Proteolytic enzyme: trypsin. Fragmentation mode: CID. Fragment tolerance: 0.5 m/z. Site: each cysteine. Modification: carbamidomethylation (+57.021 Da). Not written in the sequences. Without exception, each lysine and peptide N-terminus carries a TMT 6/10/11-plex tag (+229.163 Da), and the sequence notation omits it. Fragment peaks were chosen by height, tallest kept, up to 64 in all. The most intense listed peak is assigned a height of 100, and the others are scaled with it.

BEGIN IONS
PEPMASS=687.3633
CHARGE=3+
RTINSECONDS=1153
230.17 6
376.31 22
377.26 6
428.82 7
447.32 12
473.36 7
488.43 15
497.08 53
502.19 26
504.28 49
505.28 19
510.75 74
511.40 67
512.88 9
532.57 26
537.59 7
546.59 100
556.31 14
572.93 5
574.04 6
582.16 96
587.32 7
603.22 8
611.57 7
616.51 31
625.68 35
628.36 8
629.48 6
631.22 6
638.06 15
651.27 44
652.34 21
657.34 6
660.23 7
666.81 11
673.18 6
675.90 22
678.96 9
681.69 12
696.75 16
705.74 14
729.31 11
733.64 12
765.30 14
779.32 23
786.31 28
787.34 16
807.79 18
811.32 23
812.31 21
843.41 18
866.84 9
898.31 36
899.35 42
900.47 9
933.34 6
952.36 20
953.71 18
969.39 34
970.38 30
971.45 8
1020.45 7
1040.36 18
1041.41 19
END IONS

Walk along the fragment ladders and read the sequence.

A precursor at m/z 687.3633 with charge 3+ means a neutral mass of 2059.068 Da.

y series, read from the C-terminus, starting from water plus a proton (19.018):
y1 376.31: +357.29 = K(+229.16)
y2 447.32: +71.01 = A
y3 504.28: +56.96 = G
y4 651.27: +146.99 = F
y5 811.32: +160.05 = C(+57.02)
y6 898.31: +86.99 = S
y7 969.39: +71.08 = A
y8 1040.36: +70.97 = A
MH+ - last y ion: 1019.72 = an unread stretch

b ladder, read from the N-terminal end, beginning with a proton (1.007):
b(n) 628.36: +627.35 = an unread stretch
b(n) 729.31: +100.95 = T
b(n) 786.31: +57.00 = G
b(n) 1020.45: +234.14 = maybe A + Y, or F + S, or H + P, or M(+15.99) + S; order not shown

Combined: (627.35 Da)TG(234.14 Da)AASCFGAK. These steps give only the mass of each gap.

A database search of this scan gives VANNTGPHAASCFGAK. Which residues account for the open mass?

(+229.16)-VANN weighs 627.354, for the gap of 627.35.
PH weighs 234.112, for the gap of 234.14.
The peptide's calculated mass is 2059.067 Da.

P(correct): 99%
Assignments:
376.31 → y1
377.26 → y1 iso1
447.32 → y2
502.19 → b8-NH3++ or b8-H2O++
504.28 → y3
505.28 → y3 iso1
510.75 → b8++
546.59 → b9++
582.16 → b10++
625.68 → b11++
628.36 → b4
638.06 → y10++
651.27 → y4
652.34 → y4 iso1
657.34 → y11-H2O++
666.81 → y11++
696.75 → b12-NH3++ or b12-H2O++
705.74 → b12++
729.31 → b5
779.32 → b13++
786.31 → b6
787.34 → b6 iso1
807.79 → b14++
811.32 → y5
866.84 → y15++
898.31 → y6
952.36 → y7-NH3
969.39 → y7
1020.45 → b8
1040.36 → y8